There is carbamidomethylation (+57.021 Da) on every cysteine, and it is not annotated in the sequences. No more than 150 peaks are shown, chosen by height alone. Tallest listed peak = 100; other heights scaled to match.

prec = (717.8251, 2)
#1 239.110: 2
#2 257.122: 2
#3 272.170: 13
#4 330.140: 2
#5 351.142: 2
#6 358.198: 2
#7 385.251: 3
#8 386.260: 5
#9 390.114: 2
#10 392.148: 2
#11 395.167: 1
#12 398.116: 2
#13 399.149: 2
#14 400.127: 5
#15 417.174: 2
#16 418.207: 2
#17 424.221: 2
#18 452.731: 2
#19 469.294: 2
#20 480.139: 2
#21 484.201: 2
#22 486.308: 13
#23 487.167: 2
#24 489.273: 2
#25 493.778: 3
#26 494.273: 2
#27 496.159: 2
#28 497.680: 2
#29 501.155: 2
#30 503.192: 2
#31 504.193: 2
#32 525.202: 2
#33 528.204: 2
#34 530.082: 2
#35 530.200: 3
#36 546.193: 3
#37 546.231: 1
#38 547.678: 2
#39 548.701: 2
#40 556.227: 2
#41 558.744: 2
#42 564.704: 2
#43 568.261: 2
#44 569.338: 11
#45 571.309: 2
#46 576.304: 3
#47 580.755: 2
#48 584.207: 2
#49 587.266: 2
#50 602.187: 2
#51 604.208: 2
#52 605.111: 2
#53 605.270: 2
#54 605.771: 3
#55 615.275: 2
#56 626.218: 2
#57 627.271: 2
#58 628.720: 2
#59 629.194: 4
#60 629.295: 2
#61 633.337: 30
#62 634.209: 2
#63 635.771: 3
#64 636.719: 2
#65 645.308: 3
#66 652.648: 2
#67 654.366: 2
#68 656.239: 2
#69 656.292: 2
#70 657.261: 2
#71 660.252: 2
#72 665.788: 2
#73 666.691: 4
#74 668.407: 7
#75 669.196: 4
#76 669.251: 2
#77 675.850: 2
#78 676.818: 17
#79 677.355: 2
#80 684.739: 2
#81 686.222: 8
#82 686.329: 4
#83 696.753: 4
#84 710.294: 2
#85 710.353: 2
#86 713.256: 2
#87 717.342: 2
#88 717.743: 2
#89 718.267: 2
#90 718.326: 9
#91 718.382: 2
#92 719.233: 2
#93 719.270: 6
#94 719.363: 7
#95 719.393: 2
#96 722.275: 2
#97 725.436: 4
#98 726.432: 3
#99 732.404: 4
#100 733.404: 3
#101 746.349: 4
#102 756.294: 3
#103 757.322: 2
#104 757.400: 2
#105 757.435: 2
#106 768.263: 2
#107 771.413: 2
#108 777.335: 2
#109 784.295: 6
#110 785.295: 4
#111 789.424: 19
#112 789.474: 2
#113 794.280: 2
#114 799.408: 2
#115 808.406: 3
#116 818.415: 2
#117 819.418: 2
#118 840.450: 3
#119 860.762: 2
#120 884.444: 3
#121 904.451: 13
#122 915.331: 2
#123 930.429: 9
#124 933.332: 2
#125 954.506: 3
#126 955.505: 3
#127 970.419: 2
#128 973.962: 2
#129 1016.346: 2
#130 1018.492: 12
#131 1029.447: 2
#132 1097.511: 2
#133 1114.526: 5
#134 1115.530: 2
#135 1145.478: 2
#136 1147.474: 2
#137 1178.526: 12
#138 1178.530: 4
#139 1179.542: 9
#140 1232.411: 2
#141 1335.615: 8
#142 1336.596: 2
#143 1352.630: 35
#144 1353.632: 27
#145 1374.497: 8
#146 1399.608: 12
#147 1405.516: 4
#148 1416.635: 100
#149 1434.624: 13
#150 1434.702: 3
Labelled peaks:
- 272.170: y2+ +PR
- 385.251: y3+ +L
- 486.308: y4+ +T
- 633.337: y5+ +M[Oxidation]
- 732.404: y6+ +V
- 789.424: y7+ +G
- 904.451: y8+ +D
- 452.731: y8++
- 1018.492: y9+ +N
- 1178.530: y10+ +C
- 257.122: b2+ +QQ
- 569.338: y5-CH4SO+
- 668.407: y6-CH4SO+
- 358.198: y6-NH3++
- 771.413: y7-H2O+
- 840.450: y8-CH4SO+
- 1114.526: y10-CH4SO+
- 580.755: y10-H2O++
- 239.110: b2-H2O+
- 399.149: b3-H2O+
- 400.127: b3-NH3+
- 629.194: b5-NH3+
- 686.222: b6-NH3+
- 784.295: b7-H2O+
- 1145.478: b10-H2O+
- 733.404: y6+ iso1
- 785.295: b7-H2O+ iso1
- 1115.530: y10-CH4SO+ iso1
Putative peptide: QQCNDGVM[Oxidation]TLPR (prob. 99%)
Modified residues: oxidation on M8
Chemical formula: C56H95N19O21S2
Monoisotopic mass: 1433.6391 Da
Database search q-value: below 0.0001
Neutral mass: 1433.636 Da
Residues the ladder does not order: P11-R12

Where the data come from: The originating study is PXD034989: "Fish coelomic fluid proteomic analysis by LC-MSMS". Cleavage enzyme: trypsin. Data were collected on timsTOF Pro.